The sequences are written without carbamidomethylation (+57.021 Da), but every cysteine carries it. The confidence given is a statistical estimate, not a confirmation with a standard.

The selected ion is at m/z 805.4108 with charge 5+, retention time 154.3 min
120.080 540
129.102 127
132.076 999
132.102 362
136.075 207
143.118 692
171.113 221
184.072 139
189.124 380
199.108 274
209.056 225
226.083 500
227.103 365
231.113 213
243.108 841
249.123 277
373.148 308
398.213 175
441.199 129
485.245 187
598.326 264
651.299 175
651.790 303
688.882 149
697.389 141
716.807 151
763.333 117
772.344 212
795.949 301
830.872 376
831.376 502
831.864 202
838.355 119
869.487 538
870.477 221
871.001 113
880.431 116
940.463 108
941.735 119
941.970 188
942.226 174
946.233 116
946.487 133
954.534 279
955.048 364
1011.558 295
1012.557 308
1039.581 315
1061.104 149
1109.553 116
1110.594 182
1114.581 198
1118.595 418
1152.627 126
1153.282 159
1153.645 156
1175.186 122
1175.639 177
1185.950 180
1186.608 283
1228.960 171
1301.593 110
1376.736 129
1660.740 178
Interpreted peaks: 398.213 y3 +HNK, 485.245 y4 +S, 598.326 y5 +L, 697.389 y6 +V, 1039.581 y9 +TQL, 688.882 y12++ +SHI, 795.949 y14++ +TL, 869.487 y15++ +F, 954.534 y17++ +GL, 1011.558 y18++ +N, 1061.104 y19++ +V, 1118.595 y20++ +D, 243.108 b2 +NQ, 772.344 b14++, 1109.553 b30+++, 129.102 y1-H2O, 226.083 b2-NH3, 763.333 b14-H2O++, 441.199 PEVD internal, 120.080 immonium F
Plausible peptides:
  NQPEVDMSDRGISNMLDVNGLFTLSHITQLVLSHNK (fairly confident, 90%)
Modifications: none; Chemical formula: C172H280N50O57S2; Monoisotopic mass: 4021.9990 Da; Backbone bonds with an ion: 14 of 35; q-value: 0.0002; Observed mass: 4022.018 Da

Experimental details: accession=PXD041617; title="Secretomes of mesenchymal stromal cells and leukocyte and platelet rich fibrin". organism=Homo sapiens. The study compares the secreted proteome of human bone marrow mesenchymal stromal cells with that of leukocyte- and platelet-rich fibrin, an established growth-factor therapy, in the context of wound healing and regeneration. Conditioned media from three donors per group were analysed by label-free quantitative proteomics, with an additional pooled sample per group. Protease used: trypsin. Run on LTQ Orbitrap Elite, fragmented with HCD.